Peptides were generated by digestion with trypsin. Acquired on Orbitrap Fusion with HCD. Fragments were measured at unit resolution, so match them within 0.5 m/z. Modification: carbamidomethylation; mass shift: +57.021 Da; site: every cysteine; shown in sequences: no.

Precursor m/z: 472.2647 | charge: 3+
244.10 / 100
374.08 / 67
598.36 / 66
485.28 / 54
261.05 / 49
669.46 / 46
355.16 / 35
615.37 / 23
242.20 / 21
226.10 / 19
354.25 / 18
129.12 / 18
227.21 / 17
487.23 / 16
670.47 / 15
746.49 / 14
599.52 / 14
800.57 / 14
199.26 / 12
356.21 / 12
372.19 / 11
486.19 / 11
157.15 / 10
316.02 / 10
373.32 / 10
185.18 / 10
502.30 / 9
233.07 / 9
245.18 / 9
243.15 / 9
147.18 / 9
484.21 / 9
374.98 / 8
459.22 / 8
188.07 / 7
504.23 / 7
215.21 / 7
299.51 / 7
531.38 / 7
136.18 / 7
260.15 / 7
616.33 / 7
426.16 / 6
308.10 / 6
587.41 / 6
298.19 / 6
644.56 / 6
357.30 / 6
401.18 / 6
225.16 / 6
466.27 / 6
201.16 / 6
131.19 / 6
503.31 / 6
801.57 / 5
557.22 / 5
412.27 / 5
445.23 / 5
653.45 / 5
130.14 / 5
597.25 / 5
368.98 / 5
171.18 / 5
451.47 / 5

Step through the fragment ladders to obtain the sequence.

The uncharged mass of the precursor at m/z 472.2647 (3+) is 1413.772 Da.

Series: y; read from: C-terminus; start: water plus a proton (19.018):
y1 147.18: +128.16 = K/Q
y2 244.10: +96.92 = P
y3 372.19: +128.09 = K/Q
y4 485.28: +113.09 = L/I
y5 598.36: +113.08 = L/I
y6 669.46: +71.10 = A
y7 800.57: +131.11 = M
Between the last y ion and the whole peptide (MH+): 614.21 = residues left unassigned

The b ladder begins at 1.007 (a proton) and is read from the N-terminus:
b2 261.05: +260.04 = perhaps E + M, or F + L/I, or L/I + M(+15.99), or P + Y (order unknown)
b4 487.23: +226.18 = perhaps E + P, or L/I + L/I (order unknown)
b5 615.37: +128.14 = K/Q

Combined: [260.04 Da][226.18 Da](K/Q)MALL(K/Q)P(K/Q). These steps give only the mass of each gap. Each L may be isoleucine.

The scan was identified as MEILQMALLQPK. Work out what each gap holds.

The gap of 260.04 is ME, calculated 260.083.
The gap of 226.18 is IL, calculated 226.168.
Calculated mass 1413.772 Da; observed 1413.772 Da.

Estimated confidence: secure, 99%
Matched peaks:
y1-H2O: 129.12
y1: 147.18
y2-H2O: 226.10
a2: 233.07
y2: 244.10
b2: 261.05
y3-H2O: 354.25
y3-NH3: 355.16
y3-NH3 isotope: 356.21
y3: 372.19
b3 or b6(2+): 374.08
a4: 459.22
y4: 485.28
y4 isotope: 486.19
b4: 487.23
b5-H2O: 597.25
y5: 598.36
y5 isotope: 599.52
b5: 615.37
b5 isotope: 616.33
y6: 669.46
y6 isotope: 670.47
y7: 800.57
y7 isotope: 801.57